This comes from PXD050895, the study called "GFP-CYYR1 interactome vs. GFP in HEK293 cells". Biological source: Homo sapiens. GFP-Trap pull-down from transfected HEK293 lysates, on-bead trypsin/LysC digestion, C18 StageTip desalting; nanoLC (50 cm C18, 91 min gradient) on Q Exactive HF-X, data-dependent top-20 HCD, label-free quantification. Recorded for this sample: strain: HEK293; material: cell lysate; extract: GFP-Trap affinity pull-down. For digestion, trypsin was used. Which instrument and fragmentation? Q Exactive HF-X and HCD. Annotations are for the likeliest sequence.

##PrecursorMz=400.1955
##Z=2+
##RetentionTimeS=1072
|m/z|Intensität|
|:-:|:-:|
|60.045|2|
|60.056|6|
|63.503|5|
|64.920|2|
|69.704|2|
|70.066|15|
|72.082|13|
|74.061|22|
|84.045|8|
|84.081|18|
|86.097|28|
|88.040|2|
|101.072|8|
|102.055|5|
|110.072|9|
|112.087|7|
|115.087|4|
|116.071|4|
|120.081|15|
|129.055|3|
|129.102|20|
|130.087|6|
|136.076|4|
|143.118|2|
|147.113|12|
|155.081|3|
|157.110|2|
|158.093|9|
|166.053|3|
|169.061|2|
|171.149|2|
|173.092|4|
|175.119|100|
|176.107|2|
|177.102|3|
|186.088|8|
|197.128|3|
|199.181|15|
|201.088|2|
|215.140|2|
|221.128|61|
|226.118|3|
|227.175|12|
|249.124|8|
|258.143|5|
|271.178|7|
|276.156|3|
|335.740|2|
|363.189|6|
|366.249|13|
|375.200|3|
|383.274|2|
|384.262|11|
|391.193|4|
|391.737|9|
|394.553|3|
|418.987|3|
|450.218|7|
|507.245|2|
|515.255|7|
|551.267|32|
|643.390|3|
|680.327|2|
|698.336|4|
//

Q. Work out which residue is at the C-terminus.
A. Lysine (K).

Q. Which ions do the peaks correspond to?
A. 147.113 y1; 276.156 y2; 363.189 y3; 450.218 y4; 551.267 y5; 698.336 y6; 249.124 b2; 129.102 y1-H2O; 130.087 y1-NH3; 258.143 y2-H2O; 680.327 y6-H2O; 74.061 a1; 221.128 a2; 391.193 p-H2O^2; 60.045 S immonium; 84.045 E-H2O immonium; 84.081 K-NH3 immonium; 102.055 E immonium; 120.081 F immonium

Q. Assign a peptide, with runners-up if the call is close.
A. TFTSSEK
Confidence: very high

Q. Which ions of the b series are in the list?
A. b2.